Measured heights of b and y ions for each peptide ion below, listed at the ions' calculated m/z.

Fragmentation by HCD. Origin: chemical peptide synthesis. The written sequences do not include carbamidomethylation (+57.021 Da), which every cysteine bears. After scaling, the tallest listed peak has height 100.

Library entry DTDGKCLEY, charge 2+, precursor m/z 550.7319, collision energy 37
182.081 100 [y1]
217.082 26 [b2]
311.124 2 [y2]
332.109 4 [b3]
389.130 6 [b4]
517.225 9 [b5]
584.238 3 [y4]
677.256 38 [b6]
712.333 3 [y5]
769.355 5 [y6]
790.340 13 [b7]
884.382 7 [y7]
919.383 5 [b8]

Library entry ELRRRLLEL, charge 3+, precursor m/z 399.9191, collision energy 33
132.102 57 [y1]
243.134 31 [b2]
261.145 4 [y2]
356.222 89 [b5^2+]
399.235 5 [b3]
400.261 100 [y6^2+]
412.764 7 [b6^2+]
469.306 10 [b7^2+]
478.312 16 [y7^2+]
533.828 15 [b8^2+]

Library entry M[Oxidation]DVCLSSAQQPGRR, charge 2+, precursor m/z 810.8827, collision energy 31
175.119 14 [y1]
263.070 4 [b2]
362.138 7 [b3]
450.244 3 [y8^2+]
485.294 4 [y4]
522.169 3 [b4]
550.302 5 [y10^2+]
630.317 4 [y11^2+]
679.852 100 [y12^2+]
737.365 4 [y13^2+]
899.481 3 [y8]

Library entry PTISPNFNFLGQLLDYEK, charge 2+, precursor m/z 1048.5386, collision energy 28
199.108 27 [b2]
312.192 20 [b3]
399.224 100 [b4]
439.219 49 [y3]
554.246 28 [y4]
667.330 27 [y5]
780.414 24 [y6]
849.430 69 [y14^2+]
892.946 62 [y15^2+]
949.488 49 [y16^2+]
965.494 73 [y8]
1078.578 63 [y9]
1225.646 22 [y10]
1339.689 23 [y11]
1697.853 62 [y14]

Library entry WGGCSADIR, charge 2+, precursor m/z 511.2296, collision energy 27
175.119 14 [y1]
244.108 17 [b2]
288.203 97 [y2]
301.130 9 [b3]
403.230 18 [y3]
461.160 4 [b4]
474.267 20 [y4]
561.299 30 [y5]
721.330 20 [y6]
734.256 12 [b7]
778.351 55 [y7]
835.373 100 [y8]

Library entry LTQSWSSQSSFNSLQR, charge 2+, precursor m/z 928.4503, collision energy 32
175.119 16 [y1]
215.139 7 [b2]
303.178 12 [y2]
343.198 5 [b3]
416.262 8 [y3]
430.230 13 [b4]
503.294 14 [y4]
616.309 2 [b5]
617.337 16 [y5]
620.799 1 [y11^2+]
703.341 2 [b6]
713.839 2 [y12^2+]
764.405 14 [y6]
790.373 1 [b7]
821.384 1 [y14^2+]
851.437 26 [y7]
938.469 55 [y8]
1066.528 27 [y9]
1153.560 52 [y10]
1240.592 100 [y11]
1426.671 33 [y12]
1513.703 37 [y13]
1641.762 3 [y14]

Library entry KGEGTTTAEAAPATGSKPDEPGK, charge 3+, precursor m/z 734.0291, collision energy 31
147.113 9 [y1]
186.124 5 [b2]
204.134 10 [y2]
301.187 68 [y3]
315.166 6 [b3]
372.188 2 [b4]
373.688 3 [b8^2+]
385.706 1 [y7^2+]
430.230 13 [y4]
438.209 20 [b9^2+]
457.733 3 [y9^2+]
473.235 4 [b5]
473.727 17 [b10^2+]
508.256 19 [y10^2+]
509.246 9 [b11^2+]
543.775 7 [y11^2+]
545.257 3 [y5]
557.772 2 [b12^2+]
574.283 7 [b6]
592.301 100 [y12^2+]
627.820 11 [y13^2+]
642.309 45 [y6]
663.338 3 [y14^2+]
675.331 11 [b7]
727.860 2 [y15^2+]
746.368 21 [b8]
763.378 2 [y16^2+]
770.404 7 [y7]
779.889 1 [b17^2+]
813.902 1 [y17^2+]
857.436 9 [y8]
864.426 2 [y18^2+]
875.411 46 [b9]
885.929 8 [b19^2+]
914.458 27 [y9]
943.461 2 [y20^2+]
946.448 49 [b10]
950.450 8 [b20^2+]
1007.982 1 [y21^2+]
1015.505 30 [y10]
1017.485 86 [b11]
1036.493 4 [y22^2+]
1086.543 17 [y11]
1183.595 66 [y12]
1185.575 17 [b13]
1254.632 4 [y13]
1286.622 3 [b14]
1325.670 4 [y14]
1430.676 3 [b16]
1558.771 1 [b17]

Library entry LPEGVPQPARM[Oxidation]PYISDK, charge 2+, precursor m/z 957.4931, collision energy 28
147.113 11 [y1]
211.144 9 [b2]
262.140 11 [y2]
340.187 8 [b3]
349.172 40 [y3]
397.208 22 [b4]
462.256 15 [y4]
496.277 100 [b5]
709.858 77 [y12^2+]
721.388 18 [b7]
722.372 20 [y6]
726.869 10 [b13^2+]
759.393 2 [y13^2+]
783.411 20 [b14^2+]
787.903 31 [y14^2+]
826.927 7 [b15^2+]
852.425 25 [y15^2+]
884.440 43 [b16^2+]
889.478 3 [b9]
900.951 38 [y16^2+]
1045.579 4 [b10]
1192.614 15 [b11]
1193.598 23 [y10]
1321.657 3 [y11]
1418.710 75 [y12]
1452.730 2 [b13]
1565.814 10 [b14]
1574.800 3 [y14]
1703.842 3 [y15]

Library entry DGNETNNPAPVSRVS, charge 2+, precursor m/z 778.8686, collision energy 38
106.050 1 [y1]
173.056 9 [b2]
205.118 1 [y2]
287.099 19 [b3]
358.208 1 [y7^2+]
361.219 9 [y3]
406.735 1 [y8^2+]
416.141 11 [b4]
448.251 25 [y4]
517.189 3 [b5]
547.320 5 [y5]
631.232 2 [b6]
644.373 84 [y6]
715.410 14 [y7]
745.275 1 [b7]
812.462 100 [y8]
842.328 1 [b8]
926.505 17 [y9]
1040.548 14 [y10]
1141.596 11 [y11]
1270.639 2 [y12]

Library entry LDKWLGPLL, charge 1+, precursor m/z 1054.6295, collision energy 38
229.118 8 [b2]
245.186 6 [y2]
342.239 19 [y3]
357.213 32 [b3]
399.260 6 [y4]
543.293 100 [b4]
656.377 17 [b5]
713.398 12 [b6]

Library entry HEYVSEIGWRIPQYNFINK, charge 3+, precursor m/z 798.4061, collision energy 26
147.113 2 [y1]
261.156 2 [y2]
261.158 2 [y4^2+]
267.109 4 [b2]
430.172 1 [b3]
685.846 2 [b11^2+]
798.402 100 [b13^2+]
798.414 100 [y6]
824.952 1 [y13^2+]
932.989 3 [y15^2+]
936.955 2 [b15^2+]
982.523 2 [y16^2+]
1010.489 4 [b16^2+]
1023.526 1 [y8]
1064.055 10 [y17^2+]
1067.031 2 [b17^2+]
1101.500 1 [b9]
1128.576 4 [y18^2+]

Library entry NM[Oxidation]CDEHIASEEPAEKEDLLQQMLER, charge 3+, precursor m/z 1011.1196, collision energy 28
175.119 55 [y1]
262.086 18 [b2]
417.246 18 [y3]
548.286 28 [y4]
676.345 31 [y5]
701.872 43 [y11^2+]
766.393 21 [y12^2+]
803.245 29 [b6]
804.403 61 [y6]
850.438 100 [y14^2+]
914.959 27 [y15^2+]
916.329 28 [b7]
917.487 36 [y7]
943.880 31 [b16^2+]
1001.394 25 [b17^2+]
1022.996 41 [y17^2+]
1030.571 25 [y8]
1058.515 85 [y18^2+]
1115.057 34 [y19^2+]
1145.598 55 [y9]
1183.586 47 [y20^2+]
1248.108 25 [y21^2+]
1274.641 70 [y10]
1305.621 28 [y22^2+]
1332.483 67 [b11]
1385.637 34 [y23^2+]